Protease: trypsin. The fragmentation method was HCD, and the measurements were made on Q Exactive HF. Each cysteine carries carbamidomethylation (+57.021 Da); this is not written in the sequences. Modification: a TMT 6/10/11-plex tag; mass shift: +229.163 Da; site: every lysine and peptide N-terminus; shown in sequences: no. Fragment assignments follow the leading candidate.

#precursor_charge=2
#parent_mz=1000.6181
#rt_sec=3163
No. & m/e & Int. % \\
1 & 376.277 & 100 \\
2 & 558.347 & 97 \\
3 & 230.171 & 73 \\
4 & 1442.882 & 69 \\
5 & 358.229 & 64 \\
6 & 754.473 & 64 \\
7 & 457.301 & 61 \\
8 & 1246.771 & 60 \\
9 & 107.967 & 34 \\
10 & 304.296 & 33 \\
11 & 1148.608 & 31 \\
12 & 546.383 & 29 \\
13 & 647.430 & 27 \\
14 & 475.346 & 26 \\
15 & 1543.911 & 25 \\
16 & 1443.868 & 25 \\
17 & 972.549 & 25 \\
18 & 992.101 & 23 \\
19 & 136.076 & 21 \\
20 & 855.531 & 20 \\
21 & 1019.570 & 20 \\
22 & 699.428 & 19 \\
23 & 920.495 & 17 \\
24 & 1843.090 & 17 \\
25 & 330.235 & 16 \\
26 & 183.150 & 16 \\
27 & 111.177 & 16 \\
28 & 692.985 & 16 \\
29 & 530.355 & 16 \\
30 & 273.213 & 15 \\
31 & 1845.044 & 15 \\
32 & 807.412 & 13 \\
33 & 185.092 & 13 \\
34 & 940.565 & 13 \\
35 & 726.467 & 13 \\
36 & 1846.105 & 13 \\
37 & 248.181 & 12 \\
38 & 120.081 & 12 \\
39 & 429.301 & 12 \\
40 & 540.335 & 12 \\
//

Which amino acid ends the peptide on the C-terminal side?
K, lysine.

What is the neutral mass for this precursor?
The calculation (m/z − 1.00728) × 2 returns 1999.222 Da.

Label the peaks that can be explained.
y1 +K = 376.277; y2 +V = 475.346; y3 +A = 546.383; y4 +T = 647.430; y9 = 1246.771; y11 +PV = 1442.882; b1 +Q = 358.229; b2 +V = 457.301; b3 +T = 558.347; b5 +PV = 754.473; b3-H2O = 540.335; a1 = 330.235; a2 = 429.301; a3 = 530.355; p-NH3^2 = 992.101; Imm-F = 120.081; cleaved tag = 230.171

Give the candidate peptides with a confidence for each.
QVTPVPELFLTAVK
Probability: 99%

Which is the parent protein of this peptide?
Presequence protease, mitochondrial (Pitrm1, A0A0G2K6D5), residues 52 to 65.

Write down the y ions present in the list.
y1, y2, y3, y4, y9 and y11.